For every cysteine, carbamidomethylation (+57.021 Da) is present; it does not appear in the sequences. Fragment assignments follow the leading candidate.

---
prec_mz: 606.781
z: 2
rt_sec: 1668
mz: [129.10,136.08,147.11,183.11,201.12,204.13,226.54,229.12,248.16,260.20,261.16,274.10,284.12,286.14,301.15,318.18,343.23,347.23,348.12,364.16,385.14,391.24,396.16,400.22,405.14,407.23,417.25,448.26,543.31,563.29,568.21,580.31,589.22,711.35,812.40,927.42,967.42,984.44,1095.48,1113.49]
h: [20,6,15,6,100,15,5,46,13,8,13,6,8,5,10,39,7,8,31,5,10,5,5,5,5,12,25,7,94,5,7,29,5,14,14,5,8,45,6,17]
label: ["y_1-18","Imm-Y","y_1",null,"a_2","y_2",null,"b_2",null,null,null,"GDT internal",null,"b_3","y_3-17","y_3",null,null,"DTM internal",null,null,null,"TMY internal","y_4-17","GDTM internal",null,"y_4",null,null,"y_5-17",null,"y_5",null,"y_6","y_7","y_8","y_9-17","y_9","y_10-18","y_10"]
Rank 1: VEGDTMYVNGK 0.99
Modified residues: none; Calculated monoisotopic mass: 1211.5492 Da; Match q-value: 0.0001; Species: Fervidobacterium pennivorans; Observed mass: 1211.547 Da; Stretches of unproven order: none

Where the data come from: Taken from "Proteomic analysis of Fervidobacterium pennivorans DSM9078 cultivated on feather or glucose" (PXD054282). Origin (species): Fervidobacterium pennivorans DSM 9078. Recorded for this sample: strain: DSM 9078; genome: CP003260. Proteins were subjected to digestion with trypsin. Note that the instrument was Orbitrap Exploris 480.